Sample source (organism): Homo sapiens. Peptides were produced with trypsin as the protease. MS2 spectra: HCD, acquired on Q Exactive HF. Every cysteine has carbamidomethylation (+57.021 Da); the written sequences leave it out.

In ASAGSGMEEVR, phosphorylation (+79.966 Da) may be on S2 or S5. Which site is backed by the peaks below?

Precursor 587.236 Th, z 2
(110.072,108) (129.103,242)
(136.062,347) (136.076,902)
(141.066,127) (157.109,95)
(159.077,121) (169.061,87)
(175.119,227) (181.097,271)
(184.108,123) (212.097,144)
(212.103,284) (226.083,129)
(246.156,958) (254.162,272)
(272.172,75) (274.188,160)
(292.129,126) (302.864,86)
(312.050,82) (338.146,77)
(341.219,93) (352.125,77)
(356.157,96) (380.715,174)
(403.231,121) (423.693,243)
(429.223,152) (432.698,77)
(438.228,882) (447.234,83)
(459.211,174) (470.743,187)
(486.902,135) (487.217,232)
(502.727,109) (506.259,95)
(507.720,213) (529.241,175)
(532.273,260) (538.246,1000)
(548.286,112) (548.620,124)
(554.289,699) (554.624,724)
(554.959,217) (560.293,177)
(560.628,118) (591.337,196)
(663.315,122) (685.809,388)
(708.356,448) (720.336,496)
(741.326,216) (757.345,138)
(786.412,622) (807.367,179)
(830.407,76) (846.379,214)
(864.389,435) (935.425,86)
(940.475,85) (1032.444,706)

Ion evidence (y7 at 807.367, y8 at 864.389 and y9 at 935.425) fits S2, not S5. The site is S2, and the peptide is written AS(ph)AGSGMEEVR.

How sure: firm, 99%
Labelled peaks: y1 (175.119), y2 (274.188), y3 (403.231), y4 (532.273), y5 (663.315), y6 (720.336), y7 (807.367), y8 (864.389), y8^2 (432.698), y9 (935.425), y1-18 (157.109), y8-18 (846.379), y8-18^2 (423.693), y9-18^2 (459.211), y10-98^2 (502.727), b2-98 (141.066), b3-98 (212.103), b5-98 (356.157), precursor-98^2 (538.246)